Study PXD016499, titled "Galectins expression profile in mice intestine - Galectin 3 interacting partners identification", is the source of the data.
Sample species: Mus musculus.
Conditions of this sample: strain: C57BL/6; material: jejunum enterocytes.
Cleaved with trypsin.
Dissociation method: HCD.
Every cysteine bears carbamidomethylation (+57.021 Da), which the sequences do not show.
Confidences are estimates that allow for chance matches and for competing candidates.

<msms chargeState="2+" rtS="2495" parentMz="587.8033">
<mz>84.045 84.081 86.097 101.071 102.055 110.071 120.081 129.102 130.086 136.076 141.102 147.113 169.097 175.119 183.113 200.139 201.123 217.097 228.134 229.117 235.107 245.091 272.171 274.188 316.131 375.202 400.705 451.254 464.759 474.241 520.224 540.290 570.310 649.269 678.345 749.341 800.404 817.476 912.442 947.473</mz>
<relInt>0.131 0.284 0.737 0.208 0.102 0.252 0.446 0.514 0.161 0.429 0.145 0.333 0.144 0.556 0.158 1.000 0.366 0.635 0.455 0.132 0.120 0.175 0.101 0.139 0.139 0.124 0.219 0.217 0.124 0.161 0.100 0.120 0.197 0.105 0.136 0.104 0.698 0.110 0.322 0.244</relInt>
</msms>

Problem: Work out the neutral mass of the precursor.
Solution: The expression (m/z − 1.00728) × 2 evaluates to 1173.592 Da.

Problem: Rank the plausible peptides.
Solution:
1) NIFPYHEVR - very strong

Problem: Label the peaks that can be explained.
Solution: {"84.045": "immonium E-H2O", "86.097": "immonium L/I", "102.055": "immonium E", "110.071": "immonium H", "120.081": "immonium F", "136.076": "immonium Y", "175.119": "y1", "200.139": "a2", "201.123": "int. EV-CO", "228.134": "b2", "229.117": "int. EV", "274.188": "y2", "375.202": "b3", "400.705": "y6^2+", "474.241": "y7^2+", "540.290": "y4", "800.404": "y6", "947.473": "y7"}

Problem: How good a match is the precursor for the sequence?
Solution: The expected m/z is 587.8038, making the error -0.9 ppm.

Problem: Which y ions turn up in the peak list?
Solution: y1, y2, y4, y6 and y7.

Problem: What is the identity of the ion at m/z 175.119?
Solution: The signal at m/z 175.119 is annotated y1: the last residue (R), charge 1+.